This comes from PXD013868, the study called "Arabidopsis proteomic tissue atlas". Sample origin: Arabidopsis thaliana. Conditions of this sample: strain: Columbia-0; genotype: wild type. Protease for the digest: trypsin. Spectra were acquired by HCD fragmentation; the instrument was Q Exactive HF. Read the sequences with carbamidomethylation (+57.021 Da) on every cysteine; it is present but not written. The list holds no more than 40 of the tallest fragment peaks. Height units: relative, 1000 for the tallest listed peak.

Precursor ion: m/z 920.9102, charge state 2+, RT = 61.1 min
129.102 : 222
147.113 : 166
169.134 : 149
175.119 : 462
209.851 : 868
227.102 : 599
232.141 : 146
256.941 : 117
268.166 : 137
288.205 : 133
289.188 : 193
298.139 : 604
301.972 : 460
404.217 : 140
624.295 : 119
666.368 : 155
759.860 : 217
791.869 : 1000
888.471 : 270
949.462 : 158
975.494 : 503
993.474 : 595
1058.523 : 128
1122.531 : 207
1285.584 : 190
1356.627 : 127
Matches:
  EEPEAYM[Oxidation]SPAM[Oxidation]DAVLR - 0.99
Theoretical neutral mass: 1839.8019 Da
Mass error: +2.1 ppm
Explained intensity: 43%
Matched peaks: 175.12 [y1], 288.21 [y2], 298.14 [PEA internal], 791.87 [y14++], 888.47 [y8], 975.49 [y9], 1122.53 [y10], 1285.58 [y11], 1356.63 [y12]